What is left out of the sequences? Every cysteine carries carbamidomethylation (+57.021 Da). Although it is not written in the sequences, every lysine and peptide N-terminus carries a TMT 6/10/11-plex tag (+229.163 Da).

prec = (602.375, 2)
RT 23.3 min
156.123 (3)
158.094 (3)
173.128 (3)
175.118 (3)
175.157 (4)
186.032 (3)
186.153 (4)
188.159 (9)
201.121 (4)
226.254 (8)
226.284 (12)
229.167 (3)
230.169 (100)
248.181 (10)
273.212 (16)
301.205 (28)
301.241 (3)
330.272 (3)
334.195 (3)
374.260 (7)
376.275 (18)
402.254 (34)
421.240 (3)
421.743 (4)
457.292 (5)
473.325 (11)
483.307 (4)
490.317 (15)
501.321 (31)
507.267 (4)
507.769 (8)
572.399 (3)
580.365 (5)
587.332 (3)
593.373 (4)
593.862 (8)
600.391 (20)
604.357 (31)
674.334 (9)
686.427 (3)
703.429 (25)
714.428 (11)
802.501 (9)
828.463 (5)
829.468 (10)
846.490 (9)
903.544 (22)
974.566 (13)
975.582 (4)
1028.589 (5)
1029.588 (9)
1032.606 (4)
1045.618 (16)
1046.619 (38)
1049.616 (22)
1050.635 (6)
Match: ATVVNNK [firm, 99%]
Matched intensity: 62%
Cleavages seen: 6 of 6
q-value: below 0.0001
Neutral mass: 1202.735 Da
Peak annotations: 173.128: int(TV-CO), 201.121: int(TV), 230.169: intact tag, 273.212: a(1)+, 301.205: b(1)+, 374.260: a(2)+, 376.275: y(1)+, 402.254: b(2)+, 473.325: a(3)+, 483.307: b(3)-H2O+, 490.317: y(2)+, 501.321: b(3)+, 572.399: a(4)+, 587.332: y(3)-NH3+, 593.373: prec-H2O++, 593.862: prec-NH3++, 600.391: b(4)+, 604.357: y(3)+, 703.429: y(4)+, 714.428: b(5)+, 802.501: y(5)+, 828.463: b(6)+, 903.544: y(6)+

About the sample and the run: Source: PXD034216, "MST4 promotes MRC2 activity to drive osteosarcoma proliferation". The origin of the sample is Homo sapiens. Recorded for this sample: strain: SaOS-2; material: osteosarcoma cells; tmt mix: MST4 overexpression and empty vector control, three replicates each. Digestion was done with trypsin. Spectra were acquired by HCD fragmentation; the instrument was Orbitrap Fusion.